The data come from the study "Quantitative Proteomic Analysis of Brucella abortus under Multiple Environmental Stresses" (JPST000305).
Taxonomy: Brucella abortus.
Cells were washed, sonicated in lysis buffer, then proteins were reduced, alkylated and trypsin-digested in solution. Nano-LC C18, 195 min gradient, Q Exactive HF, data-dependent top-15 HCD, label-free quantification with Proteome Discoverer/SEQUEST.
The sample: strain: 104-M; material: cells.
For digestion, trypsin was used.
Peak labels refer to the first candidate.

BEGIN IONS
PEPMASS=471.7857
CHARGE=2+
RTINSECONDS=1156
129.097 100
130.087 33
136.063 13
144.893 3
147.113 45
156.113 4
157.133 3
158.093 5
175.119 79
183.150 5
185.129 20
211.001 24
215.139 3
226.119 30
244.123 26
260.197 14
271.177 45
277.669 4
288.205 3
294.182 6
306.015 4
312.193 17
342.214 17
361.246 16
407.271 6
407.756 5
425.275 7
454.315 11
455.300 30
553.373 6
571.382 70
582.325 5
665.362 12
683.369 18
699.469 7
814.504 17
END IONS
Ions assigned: 130.087 -> y1-NH3, 147.113 -> y1, 226.119 -> b5-H2O++, 260.197 -> y2, 294.182 -> internal PIT-H2O, 312.193 -> internal PIT, 361.246 -> y3, 407.756 -> y7++, 425.275 -> internal PITL, 553.373 -> y5-H2O, 571.382 -> y5, 582.325 -> b6, 665.362 -> b7-H2O, 683.369 -> b7, 814.504 -> y7
Ranking:
#1 GADKPITLK | 0.99
PTMs: none
Molecular formula: C42H75N11O13
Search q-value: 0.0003
Order taken from the database: G1-A2, D3-K4, P5-I6